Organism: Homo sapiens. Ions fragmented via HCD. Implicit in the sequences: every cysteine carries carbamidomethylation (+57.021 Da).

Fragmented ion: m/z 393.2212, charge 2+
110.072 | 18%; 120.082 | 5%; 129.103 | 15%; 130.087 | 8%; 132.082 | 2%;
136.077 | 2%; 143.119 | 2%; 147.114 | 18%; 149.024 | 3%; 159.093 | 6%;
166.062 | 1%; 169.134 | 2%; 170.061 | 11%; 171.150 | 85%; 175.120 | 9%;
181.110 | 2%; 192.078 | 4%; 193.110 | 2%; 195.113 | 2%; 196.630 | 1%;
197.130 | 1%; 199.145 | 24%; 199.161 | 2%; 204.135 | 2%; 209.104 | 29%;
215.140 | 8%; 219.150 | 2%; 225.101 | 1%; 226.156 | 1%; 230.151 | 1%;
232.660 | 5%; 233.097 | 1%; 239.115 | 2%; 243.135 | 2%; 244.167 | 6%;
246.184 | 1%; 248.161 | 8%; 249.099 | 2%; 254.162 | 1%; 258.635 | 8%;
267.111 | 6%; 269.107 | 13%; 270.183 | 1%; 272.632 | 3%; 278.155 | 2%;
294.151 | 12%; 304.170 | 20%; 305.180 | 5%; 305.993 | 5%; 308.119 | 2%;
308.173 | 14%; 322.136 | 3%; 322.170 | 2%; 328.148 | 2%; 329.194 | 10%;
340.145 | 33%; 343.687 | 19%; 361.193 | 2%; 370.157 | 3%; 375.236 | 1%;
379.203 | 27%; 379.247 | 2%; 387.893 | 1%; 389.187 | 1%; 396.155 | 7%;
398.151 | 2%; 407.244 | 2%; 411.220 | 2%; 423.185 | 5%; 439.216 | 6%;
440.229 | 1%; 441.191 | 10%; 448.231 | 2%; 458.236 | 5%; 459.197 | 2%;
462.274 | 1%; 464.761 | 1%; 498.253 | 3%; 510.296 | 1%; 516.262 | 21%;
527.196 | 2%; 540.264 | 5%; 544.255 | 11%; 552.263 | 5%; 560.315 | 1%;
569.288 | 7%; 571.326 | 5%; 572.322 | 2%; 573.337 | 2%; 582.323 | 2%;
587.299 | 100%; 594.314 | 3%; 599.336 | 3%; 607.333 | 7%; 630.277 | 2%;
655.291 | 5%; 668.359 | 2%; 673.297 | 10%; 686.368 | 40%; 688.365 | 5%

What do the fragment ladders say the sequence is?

The 2+ precursor ion, m/z 393.2212, has neutral mass 784.428 Da.

Take water plus a proton (19.018) as the start and read the y series from the C-terminus:
y1 147.114: +128.096 = K
y2 248.161: +101.047 = T
y3 379.203: +131.042 = M
y4 516.262: +137.059 = H
y5 587.299: +71.037 = A
y6 686.368: +99.069 = V
Last y ion to MH+: 99.07 = V

b ions: N-terminus first, starting mass one proton (1.007):
b2 199.145: +198.138 = perhaps V + V
b3 270.183: +71.038 = A
b4 407.244: +137.061 = H
Taking water and the last b ion from MH+ leaves 360.18 = residues left unassigned

The matched sequence, VVAHMTK, has a theoretical mass of 784.427 Da.

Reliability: high
Fragment ions:
mz,ion
110.072,immonium H
129.103,y1-18
130.087,y1-17
147.114,y1
171.150,a2
181.110,int(AH-28)
199.145,b2
209.104,int(AH)
230.151,y2-18
233.097,int(MT)
248.161,y2
258.635,y4^2+
269.107,int(HM)
270.183,b3
294.151,y5^2+
308.173,int(VAH)
340.145,int(AHM)
343.687,y6^2+
361.193,y3-18
370.157,int(HMT)
379.203,y3
379.247,a4
407.244,b4
439.216,int(VAHM)
441.191,int(AHMT)
498.253,y4-18
516.262,y4
569.288,y5-18
587.299,y5
668.359,y6-18
686.368,y6